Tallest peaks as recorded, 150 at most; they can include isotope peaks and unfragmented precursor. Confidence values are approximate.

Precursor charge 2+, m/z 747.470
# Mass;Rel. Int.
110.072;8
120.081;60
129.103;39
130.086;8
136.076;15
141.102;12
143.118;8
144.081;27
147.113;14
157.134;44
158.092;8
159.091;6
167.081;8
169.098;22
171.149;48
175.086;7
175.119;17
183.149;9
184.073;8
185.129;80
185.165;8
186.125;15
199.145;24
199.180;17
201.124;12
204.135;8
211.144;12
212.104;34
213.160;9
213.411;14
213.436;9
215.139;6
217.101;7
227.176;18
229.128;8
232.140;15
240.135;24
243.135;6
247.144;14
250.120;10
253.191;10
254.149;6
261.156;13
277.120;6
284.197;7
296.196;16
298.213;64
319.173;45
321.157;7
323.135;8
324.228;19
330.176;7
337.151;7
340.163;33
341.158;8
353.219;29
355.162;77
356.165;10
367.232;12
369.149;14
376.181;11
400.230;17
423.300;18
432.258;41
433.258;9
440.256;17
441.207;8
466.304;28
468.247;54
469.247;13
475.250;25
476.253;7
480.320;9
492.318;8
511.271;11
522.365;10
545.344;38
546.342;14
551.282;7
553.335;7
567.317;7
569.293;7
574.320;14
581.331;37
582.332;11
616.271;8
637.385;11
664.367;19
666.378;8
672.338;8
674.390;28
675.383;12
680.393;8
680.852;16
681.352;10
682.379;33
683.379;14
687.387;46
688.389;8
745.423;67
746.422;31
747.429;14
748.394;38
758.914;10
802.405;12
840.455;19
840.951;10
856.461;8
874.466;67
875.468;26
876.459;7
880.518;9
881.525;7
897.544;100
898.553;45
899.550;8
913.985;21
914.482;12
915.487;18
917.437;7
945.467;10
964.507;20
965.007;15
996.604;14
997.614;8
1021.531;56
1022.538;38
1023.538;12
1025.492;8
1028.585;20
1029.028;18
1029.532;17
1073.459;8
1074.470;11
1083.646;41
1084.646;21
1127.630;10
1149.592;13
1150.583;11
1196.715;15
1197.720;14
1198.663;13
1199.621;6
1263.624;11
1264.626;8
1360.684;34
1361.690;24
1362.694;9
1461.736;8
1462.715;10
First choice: AILLSVPLLVVDNK - 99%
Monoisotopic mass: 1492.9229 Da
Explained intensity: 23%
Bonds covered: 10 of 13
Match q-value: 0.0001
Organism: Danio rerio
Precursor neutral mass: 1492.925 Da
Order not shown by the fragments: A1-I2, P7-L9
Peaks accounted for: 129.103 y(1)-H2O | 130.086 y(1)-NH3 | 147.113 y(1) | 157.134 a(2) | 185.129 b(2) | 261.156 y(2) | 298.213 b(3) | 324.228 int PLL | 376.181 y(3) | 423.300 int VPLL | 475.250 y(4) | 476.253 y(4) iso1 | 480.320 b(5)-H2O | 522.365 int PLLVV | 574.320 y(5) | 880.518 y(8)-NH3 | 881.525 y(8)-NH3 iso1 | 897.544 y(8) | 898.553 y(8) iso1 | 899.550 y(8) iso2 | 996.604 y(9) | 997.614 y(9) iso1 | 1083.646 y(10) | 1084.646 y(10) iso1 | 1196.715 y(11) | 1197.720 y(11) iso1
Likely interfering peptide: VVPAADIITPNQFEAELLSGR, 3+, precursor 747.40. Ions: 175.119 y(1) | 199.145 b(2) | 232.140 y(2) | 296.196 b(3) | 319.173 y(3) | 367.232 b(4) | 432.258 y(4) | 545.344 y(5) | 666.378 b(7) | 745.423 y(7) | 874.466 y(8) | 1021.531 y(9) | 1149.592 y(10) | 1360.684 y(12) | 1461.736 y(13)

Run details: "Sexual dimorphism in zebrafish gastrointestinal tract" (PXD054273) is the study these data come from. Biological source: Danio rerio. Recorded for this sample: material: gastrointestinal tract. Enzyme used for proteolysis: trypsin. The spectra come from Q Exactive HF, and fragmentation was by HCD.